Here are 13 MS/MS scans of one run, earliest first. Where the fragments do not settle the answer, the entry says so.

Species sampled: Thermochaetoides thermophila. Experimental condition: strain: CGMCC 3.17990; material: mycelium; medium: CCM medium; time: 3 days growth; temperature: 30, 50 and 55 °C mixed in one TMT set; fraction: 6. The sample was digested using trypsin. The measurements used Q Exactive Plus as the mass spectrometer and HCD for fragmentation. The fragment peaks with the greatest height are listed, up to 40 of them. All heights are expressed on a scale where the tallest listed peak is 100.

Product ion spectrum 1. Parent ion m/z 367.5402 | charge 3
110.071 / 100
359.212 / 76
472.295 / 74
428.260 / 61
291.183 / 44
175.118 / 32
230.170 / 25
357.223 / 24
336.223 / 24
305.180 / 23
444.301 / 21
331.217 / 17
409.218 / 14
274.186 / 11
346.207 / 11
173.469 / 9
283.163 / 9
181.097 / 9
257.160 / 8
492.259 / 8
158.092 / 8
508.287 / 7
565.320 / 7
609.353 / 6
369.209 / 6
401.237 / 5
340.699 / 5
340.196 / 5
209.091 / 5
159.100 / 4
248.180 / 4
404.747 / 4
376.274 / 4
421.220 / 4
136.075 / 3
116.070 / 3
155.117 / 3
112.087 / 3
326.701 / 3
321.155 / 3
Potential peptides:
- [TMT6plex]-ELHAM[Oxidation]VR [99%]
Modified residues: a TMT 6/10/11-plex tag on the N-terminus and oxidation on M5
Theoretical neutral mass: 1099.6011 Da
Share of listed intensity explained: 76%
Cleavages seen: 6 of 6
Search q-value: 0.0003
Residues whose order the peaks leave open: none
Matched peaks: 110.071 (imm H) | 112.087 (imm R-NH3) | 158.092 (y_1-NH3) | 175.118 (y_1) | 230.170 (intact tag) | 257.160 (y_2-NH3) | 274.186 (y_2) | 305.180 (b_3^2) | 331.217 (a_1) | 340.699 (b_4^2) | 346.207 (prec-CH4SO^3) | 357.223 (y_3-CH4SO) | 359.212 (b_1) | 421.220 (y_3) | 428.260 (y_4-CH4SO) | 444.301 (a_2) | 472.295 (b_2) | 492.259 (y_4) | 565.320 (y_5-CH4SO) | 609.353 (b_3)

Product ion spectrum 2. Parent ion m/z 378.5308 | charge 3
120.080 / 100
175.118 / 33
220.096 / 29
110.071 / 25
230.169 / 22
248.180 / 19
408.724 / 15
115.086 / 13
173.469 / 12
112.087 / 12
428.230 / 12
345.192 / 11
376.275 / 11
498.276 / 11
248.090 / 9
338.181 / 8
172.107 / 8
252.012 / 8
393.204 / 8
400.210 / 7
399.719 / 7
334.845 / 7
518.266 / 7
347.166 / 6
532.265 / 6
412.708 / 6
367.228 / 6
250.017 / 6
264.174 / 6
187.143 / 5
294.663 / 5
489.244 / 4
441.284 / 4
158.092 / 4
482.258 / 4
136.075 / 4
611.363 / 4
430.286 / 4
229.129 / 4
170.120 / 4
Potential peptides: no peptide assigned

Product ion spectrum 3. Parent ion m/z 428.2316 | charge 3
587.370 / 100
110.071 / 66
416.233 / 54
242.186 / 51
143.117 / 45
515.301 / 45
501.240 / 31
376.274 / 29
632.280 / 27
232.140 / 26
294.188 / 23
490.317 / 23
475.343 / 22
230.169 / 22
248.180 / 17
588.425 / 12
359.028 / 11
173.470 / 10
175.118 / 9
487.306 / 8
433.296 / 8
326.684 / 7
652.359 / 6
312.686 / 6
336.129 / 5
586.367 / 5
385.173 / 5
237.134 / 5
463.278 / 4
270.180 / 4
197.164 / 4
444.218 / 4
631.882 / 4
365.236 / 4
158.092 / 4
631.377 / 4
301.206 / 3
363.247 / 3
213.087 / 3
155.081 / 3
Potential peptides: unidentified

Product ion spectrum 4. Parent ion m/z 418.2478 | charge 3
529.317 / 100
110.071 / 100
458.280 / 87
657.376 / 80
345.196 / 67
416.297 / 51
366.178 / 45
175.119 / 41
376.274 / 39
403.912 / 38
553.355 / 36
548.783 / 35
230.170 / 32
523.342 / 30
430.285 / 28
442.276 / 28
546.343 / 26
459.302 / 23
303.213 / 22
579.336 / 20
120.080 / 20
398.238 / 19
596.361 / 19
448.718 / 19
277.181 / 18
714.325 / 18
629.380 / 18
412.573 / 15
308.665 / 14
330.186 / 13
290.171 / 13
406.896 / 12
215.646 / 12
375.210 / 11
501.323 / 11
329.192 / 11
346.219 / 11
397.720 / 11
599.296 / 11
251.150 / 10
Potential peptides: unassigned

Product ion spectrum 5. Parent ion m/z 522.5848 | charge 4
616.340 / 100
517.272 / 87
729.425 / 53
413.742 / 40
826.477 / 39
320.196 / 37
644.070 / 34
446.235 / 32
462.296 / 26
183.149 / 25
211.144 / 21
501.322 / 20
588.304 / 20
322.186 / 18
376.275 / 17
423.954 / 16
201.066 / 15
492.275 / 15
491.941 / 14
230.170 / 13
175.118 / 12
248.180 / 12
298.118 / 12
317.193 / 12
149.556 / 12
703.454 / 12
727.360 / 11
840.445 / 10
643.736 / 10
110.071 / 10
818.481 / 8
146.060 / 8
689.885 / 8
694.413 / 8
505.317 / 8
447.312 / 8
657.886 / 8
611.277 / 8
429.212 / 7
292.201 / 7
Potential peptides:
- [TMT6plex]-K[TMT6plex]LPK[TMT6plex]DDVVEK[TMT6plex] [65%]
- anything else [35%]
Matched peaks: 230.170 (intact tag) | 376.275 (y_1) | 423.954 (b_5^3) | 462.296 (b_6^3) | 505.317 (y_2) | 694.413 (y_8^2) | 703.454 (y_4) | 818.481 (y_5)

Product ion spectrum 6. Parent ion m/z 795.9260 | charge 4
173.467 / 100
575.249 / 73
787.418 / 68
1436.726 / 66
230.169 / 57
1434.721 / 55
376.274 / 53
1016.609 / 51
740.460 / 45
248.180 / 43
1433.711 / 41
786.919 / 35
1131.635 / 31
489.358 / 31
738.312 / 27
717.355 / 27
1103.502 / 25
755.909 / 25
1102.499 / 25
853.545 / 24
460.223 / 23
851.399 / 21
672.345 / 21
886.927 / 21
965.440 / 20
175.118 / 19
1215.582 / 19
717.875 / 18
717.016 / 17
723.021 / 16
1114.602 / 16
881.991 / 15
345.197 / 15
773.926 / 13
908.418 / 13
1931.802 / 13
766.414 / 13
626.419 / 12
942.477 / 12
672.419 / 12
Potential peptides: unknown

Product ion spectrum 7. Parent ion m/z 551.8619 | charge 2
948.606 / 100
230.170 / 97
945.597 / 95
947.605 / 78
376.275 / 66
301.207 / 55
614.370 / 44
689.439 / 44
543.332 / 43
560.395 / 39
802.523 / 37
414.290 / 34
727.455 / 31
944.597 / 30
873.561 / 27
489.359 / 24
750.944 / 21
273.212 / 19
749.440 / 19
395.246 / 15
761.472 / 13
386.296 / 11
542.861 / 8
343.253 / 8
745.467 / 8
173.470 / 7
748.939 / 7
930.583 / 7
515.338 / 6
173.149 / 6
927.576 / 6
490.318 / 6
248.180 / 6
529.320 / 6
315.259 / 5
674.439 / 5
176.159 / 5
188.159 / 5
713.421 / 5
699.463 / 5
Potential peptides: no confident match

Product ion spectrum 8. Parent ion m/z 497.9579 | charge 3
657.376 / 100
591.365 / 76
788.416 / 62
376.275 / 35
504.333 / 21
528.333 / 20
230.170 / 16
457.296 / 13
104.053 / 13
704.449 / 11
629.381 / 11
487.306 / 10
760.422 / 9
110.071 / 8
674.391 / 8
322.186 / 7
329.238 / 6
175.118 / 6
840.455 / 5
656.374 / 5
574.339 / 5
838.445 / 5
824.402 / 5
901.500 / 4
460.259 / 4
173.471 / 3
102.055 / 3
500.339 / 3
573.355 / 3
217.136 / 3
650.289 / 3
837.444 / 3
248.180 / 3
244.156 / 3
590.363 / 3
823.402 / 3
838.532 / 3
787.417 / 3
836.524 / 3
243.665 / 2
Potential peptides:
- [TMT6plex]-VQAEMISQK[TMT6plex] [99%]
Modified residues: a TMT 6/10/11-plex tag on the N-terminus and a TMT 6/10/11-plex tag on K9
Theoretical neutral mass: 1490.8532 Da
Share of listed intensity explained: 83%
Cleavages seen: 8 of 8
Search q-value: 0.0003
Residues whose order the peaks leave open: none
Matched peaks: 102.055 (imm E) | 104.053 (imm M) | 230.170 (intact tag) | 244.156 (y_2-NH3^2) | 329.238 (b_1) | 376.275 (y_1) | 457.296 (b_2) | 487.306 (y_2-NH3) | 500.339 (a_3) | 504.333 (y_2) | 528.333 (b_3) | 573.355 (y_3-H2O) | 574.339 (y_3-NH3) | 591.365 (y_3) | 629.381 (a_4) | 657.376 (b_4) | 704.449 (y_4) | 760.422 (a_5) | 788.416 (b_5) | 901.500 (b_6)

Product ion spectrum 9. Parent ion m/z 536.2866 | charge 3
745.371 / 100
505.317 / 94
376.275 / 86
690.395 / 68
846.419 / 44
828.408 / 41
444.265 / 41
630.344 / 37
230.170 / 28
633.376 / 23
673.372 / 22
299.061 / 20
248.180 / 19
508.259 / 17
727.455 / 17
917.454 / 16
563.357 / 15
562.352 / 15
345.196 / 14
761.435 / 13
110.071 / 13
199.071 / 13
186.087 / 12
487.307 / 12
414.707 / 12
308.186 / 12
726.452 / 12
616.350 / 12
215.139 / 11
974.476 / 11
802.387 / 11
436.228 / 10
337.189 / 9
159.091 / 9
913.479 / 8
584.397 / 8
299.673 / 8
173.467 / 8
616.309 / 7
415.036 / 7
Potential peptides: unassigned

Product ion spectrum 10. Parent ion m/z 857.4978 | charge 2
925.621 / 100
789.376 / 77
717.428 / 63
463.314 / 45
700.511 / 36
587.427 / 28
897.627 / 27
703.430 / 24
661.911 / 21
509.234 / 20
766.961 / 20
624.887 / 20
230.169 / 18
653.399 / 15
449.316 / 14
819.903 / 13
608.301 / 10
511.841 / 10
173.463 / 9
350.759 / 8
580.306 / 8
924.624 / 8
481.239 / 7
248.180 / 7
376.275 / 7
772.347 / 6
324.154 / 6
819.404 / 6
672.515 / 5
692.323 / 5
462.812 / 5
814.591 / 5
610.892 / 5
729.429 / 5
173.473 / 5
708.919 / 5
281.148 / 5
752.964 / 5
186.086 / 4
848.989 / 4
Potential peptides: unassigned

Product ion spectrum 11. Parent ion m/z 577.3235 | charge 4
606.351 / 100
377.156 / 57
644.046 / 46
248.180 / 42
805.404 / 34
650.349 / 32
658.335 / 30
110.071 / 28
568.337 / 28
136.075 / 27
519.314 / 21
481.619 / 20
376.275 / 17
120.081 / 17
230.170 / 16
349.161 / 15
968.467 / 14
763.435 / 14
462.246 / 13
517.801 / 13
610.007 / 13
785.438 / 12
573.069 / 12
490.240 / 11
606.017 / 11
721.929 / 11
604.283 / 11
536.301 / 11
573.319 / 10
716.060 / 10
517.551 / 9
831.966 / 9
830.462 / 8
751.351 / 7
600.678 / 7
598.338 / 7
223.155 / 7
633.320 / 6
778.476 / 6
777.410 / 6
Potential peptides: not identified

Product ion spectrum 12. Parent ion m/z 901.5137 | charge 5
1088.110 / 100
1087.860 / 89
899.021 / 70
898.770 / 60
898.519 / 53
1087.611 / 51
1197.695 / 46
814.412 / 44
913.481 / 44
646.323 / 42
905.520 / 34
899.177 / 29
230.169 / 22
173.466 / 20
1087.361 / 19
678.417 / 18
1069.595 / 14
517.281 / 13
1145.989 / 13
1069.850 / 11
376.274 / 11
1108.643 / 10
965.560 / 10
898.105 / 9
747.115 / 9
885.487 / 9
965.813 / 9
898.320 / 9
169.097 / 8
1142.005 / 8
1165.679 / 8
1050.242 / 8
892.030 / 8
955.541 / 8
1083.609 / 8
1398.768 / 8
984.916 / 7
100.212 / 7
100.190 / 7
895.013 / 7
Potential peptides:
- [TMT6plex]-SAEEPAVPAVEELK[TMT6plex]VEEAK[TMT6plex]PVEEPK[TMT6plex]PAEEVK[TMT6plex] [90%]
Modified residues: a TMT 6/10/11-plex tag on the N-terminus, a TMT 6/10/11-plex tag on K14, a TMT 6/10/11-plex tag on K19, a TMT 6/10/11-plex tag on K25 and a TMT 6/10/11-plex tag on K31
Theoretical neutral mass: 4502.5386 Da
Share of listed intensity explained: 33%
Cleavages seen: 9 of 30
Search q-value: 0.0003
Residues whose order the peaks leave open: S1-E3, P5-A6, P8-V10, E11-L13, K14-K19, P20-E23, P24-V30
Matched peaks: 230.169 (intact tag) | 376.274 (y_1) | 517.281 (b_3) | 646.323 (b_4) | 678.417 (y_8^2) | 814.412 (b_6) | 885.487 (a_7) | 898.105 (prec-NH3^5) | 905.520 (y_12^2) | 913.481 (b_7) | 984.916 (y_18^3) | 1050.242 (b_23^3) | 1108.643 (y_21^3) | 1197.695 (y_24^3)

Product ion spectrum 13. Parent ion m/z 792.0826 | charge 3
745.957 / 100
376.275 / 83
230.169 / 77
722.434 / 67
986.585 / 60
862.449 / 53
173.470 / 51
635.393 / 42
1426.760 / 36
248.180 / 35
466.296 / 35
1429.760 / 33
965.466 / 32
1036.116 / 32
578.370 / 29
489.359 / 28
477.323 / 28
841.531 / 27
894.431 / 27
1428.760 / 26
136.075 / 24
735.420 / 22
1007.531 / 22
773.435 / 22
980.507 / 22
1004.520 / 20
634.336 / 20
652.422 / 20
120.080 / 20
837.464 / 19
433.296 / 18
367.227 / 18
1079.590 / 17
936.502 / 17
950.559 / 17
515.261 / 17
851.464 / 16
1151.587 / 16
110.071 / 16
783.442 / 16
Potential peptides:
- [TMT6plex]-ASRPDSADSETAQLMSLIPR [60%]
- [TMT6plex]-VNSGSVYAIDGQDWYLK[TMT6plex] isolated at M+1 [20%]
- anything else [20%]
The fragments do not clearly separate these candidates.
Matched peaks (best match): 230.169 (intact tag) | 515.261 (b_8^2)
Likely co-fragmented peptide: [TMT6plex]-FQELDAAFGK[TMT6plex] (2+, m/z 792.44): 376.275 (y_1) | 433.296 (y_2) | 634.336 (b_3) | 837.464 (y_6) | 862.449 (b_5) | 1004.520 (b_7) | 1079.590 (y_8) | 1151.587 (b_8)